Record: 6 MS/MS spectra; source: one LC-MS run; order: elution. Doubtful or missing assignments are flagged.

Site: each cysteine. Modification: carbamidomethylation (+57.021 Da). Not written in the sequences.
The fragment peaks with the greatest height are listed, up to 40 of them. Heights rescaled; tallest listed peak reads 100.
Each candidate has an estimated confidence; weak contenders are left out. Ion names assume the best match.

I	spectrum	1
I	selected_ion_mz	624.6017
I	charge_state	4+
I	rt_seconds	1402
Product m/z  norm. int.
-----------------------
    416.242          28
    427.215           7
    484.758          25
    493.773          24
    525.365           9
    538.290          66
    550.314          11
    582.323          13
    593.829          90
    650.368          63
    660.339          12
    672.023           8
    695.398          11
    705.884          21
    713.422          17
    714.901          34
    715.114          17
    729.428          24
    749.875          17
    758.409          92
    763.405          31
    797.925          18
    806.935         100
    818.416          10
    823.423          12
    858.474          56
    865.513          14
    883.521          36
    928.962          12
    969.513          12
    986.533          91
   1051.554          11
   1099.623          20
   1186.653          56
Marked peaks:
729.428	y7+
858.474	y8+
986.533	y9+
493.773	y9++
1099.623	y10+
550.314	y10++
1186.653	y11+
593.829	y11++
650.368	y12++
714.901	y13++
758.409	y14++
806.935	y15++
538.290	y15+++
883.521	b9+
969.513	y9-NH3+
484.758	y9-H2O++
705.884	y13-H2O++
797.925	y15-H2O++
865.513	b9-H2O+
427.215	internal PSEL
Sequence: AVLKIGATEPSELSIQENAKGLAR
Reliability: 0.90
Error: +0.9 ppm; Protein: Fructose-bisphosphate aldolase 5, cytosolic (FBA5, O65581); Species: Arabidopsis thaliana; Measured neutral mass: 2494.378 Da

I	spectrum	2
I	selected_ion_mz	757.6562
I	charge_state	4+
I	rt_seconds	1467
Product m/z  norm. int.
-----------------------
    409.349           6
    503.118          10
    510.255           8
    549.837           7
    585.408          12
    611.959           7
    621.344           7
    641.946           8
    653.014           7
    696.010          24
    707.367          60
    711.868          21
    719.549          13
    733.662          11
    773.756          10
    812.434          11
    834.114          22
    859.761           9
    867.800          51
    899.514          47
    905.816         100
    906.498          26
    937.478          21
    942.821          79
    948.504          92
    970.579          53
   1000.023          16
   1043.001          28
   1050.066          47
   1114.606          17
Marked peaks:
585.408	y5+
899.514	y8+
970.579	y9+
549.837	y10++
906.498	y17++
1050.066	y19++
834.114	y22+++
867.800	y23+++
905.816	y24+++
948.504	y25+++
Sequence: ALQNTCLKTWGGKEENVKAAQDILLAR
Reliability: 0.90
Error: -0.5 ppm; Protein: Fructose-bisphosphate aldolase 1, chloroplastic (FBA1, Q9SJU4); Species: Arabidopsis thaliana; Measured neutral mass: 3026.596 Da

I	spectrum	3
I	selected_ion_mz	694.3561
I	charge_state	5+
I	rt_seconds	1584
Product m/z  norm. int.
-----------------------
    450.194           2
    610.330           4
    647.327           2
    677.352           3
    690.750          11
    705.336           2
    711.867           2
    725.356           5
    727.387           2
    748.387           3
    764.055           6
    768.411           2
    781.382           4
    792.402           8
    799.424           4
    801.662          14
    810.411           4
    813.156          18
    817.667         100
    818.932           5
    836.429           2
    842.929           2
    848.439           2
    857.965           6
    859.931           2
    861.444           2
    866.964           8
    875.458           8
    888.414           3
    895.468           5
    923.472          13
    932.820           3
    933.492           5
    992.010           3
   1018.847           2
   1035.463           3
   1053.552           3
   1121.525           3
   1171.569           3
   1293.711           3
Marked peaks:
610.330	y5+
725.356	y6+
888.414	y7+
1035.463	y8+
923.472	y16++
992.010	y17++
866.964	b16-H2O++
690.750	precursor-H2O^5
Sequence: TVTNEQLTKLVEEHGAVEKVQVM[+15.9949]YDKYSGR
Reliability: 0.60
Measured neutral mass: 3466.744 Da

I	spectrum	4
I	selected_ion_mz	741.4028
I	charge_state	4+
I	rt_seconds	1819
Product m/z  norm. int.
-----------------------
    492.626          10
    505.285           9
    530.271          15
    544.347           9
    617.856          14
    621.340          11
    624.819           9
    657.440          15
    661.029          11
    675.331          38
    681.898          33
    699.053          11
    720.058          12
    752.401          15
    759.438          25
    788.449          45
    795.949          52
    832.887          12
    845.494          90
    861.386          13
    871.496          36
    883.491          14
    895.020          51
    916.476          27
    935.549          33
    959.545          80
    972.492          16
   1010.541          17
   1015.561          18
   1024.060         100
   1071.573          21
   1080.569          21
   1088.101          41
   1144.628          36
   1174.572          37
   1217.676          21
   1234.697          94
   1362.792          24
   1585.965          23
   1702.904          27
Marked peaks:
544.347	y4+
657.440	y5+
935.549	y7+
1234.697	y10+
617.856	y10++
1362.792	y11+
681.898	y11++
492.626	y12+++
795.949	y13++
845.494	y14++
895.020	y15++
959.545	y16++
1024.060	y17++
1088.101	y18++
1144.628	y19++
675.331	b6+
916.476	b8+
1174.572	b10+
1217.676	y10-NH3+
1015.561	y17-NH3++
505.285	internal LFML
Sequence: SKTTEQLQEEVVDLKGELFMLRLQK
Reliability: 0.99
Error: -0.8 ppm; Measured neutral mass: 2961.582 Da

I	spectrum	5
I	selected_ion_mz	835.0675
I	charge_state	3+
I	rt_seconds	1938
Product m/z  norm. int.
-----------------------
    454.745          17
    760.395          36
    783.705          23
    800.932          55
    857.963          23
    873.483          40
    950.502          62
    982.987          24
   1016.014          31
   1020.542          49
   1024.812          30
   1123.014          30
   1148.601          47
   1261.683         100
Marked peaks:
760.395	y6+
873.483	y7+
1020.542	y8+
1148.601	y9+
1261.683	y10+
800.932	y13++
857.963	y14++
950.502	y16++
1016.014	y17++
Sequence: [+42.0106]-MDPSMANNPELLQFLAQEKER
Reliability: 0.90
Error: -3.0 ppm; Protein: Mitochondrial import inner membrane translocase subunit TIM8 (TIM8, Q9XGY4); Species: Arabidopsis thaliana; Measured neutral mass: 2502.181 Da

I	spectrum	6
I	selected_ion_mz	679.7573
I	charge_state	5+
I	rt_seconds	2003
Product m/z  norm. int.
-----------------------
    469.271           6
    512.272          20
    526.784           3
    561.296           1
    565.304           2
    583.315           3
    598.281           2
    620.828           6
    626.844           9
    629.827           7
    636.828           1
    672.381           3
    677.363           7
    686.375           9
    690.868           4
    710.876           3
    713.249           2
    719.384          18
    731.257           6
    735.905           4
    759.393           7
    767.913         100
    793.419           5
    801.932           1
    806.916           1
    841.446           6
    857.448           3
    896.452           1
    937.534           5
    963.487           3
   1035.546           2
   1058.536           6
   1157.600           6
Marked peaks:
937.534	y8+
469.271	y8++
526.784	y9++
626.844	y11++
690.868	y12++
719.384	y13++
767.913	y14++
512.272	y14+++
841.446	y15++
561.296	y15+++
1058.536	b9+
1157.600	b10+
629.827	b11++
686.375	b12++
735.905	b13++
793.419	b14++
857.448	b15++
1035.546	y9-NH3+
710.876	y13-NH3++
759.393	y14-NH3++
620.828	b11-H2O++
677.363	b12-H2O++
598.281	internal PGQSID
Sequence: TDKIKDEDIVTLVDQFPGQSIDFFGALRAR
Reliability: 0.90
Error: -2.0 ppm; Measured neutral mass: 3393.750 Da

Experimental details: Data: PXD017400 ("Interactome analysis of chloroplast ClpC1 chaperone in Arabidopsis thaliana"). The sample was prepared from Arabidopsis thaliana. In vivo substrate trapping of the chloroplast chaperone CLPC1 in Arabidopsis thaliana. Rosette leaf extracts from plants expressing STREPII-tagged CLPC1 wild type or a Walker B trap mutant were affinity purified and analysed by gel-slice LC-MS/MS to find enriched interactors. Experimental condition: material: rosette leaf, StrepTactin affinity eluate. Enzymatic digestion was performed using trypsin. What were the spectra measured on? Q Exactive.